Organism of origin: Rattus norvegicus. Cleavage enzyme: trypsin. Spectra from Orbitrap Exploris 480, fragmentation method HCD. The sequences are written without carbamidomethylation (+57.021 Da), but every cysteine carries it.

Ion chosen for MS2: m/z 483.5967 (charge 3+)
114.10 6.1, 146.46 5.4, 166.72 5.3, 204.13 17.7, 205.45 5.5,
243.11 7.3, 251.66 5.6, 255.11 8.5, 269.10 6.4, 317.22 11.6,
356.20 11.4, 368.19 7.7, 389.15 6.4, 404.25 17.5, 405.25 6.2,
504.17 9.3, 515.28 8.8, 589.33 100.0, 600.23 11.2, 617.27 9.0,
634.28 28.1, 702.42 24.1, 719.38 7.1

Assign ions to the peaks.
* 204.13 = y2 +GK
* 317.22 = y3 +I
* 404.25 = y4 +S
* 589.33 = y6 +GQ
* 702.42 = y7 +L
* 356.20 = b3 +LNQ
* 634.28 = b5 +YD
* 515.28 = y5-NH3
* 617.27 = b5-NH3
* 243.11 = internal NQ

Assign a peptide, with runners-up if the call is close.
1. LNQYDLLGQSIGK - very high

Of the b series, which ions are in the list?
b3 and b5.